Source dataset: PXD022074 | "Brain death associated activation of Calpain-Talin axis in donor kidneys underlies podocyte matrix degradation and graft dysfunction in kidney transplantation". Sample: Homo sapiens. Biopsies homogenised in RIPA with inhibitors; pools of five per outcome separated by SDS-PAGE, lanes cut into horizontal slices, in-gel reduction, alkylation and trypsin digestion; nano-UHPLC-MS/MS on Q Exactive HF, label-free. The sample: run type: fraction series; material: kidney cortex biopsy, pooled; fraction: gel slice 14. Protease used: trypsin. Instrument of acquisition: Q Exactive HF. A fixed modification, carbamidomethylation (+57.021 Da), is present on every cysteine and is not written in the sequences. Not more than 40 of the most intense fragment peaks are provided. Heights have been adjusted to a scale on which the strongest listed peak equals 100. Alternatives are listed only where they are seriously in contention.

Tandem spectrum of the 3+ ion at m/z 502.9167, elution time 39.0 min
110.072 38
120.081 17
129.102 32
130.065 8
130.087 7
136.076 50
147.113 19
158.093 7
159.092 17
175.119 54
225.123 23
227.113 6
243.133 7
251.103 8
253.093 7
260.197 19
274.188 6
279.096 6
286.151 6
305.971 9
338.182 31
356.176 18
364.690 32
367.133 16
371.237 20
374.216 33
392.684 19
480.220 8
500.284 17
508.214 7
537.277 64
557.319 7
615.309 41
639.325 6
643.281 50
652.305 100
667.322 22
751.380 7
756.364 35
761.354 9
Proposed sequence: YLHDNIVDYAQR
Est. probability: 99%
Modified residues: none
Elemental formula: C67H99N19O21
Backbone bonds with an ion: 6 of 11
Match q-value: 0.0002
Species: Homo sapiens
Peak labels: imm(H) at 110.072, imm(Y) at 136.076, y1-17 at 158.093, y1 at 175.119, internal DY-28 at 251.103, internal HD at 253.093, internal DY at 279.096, y2-17 at 286.151, internal HDN at 367.133, y3 at 374.216, internal LHDN at 480.220, y4 at 537.277, b5 at 643.281, y5 at 652.305, y6 at 751.380, b6 at 756.364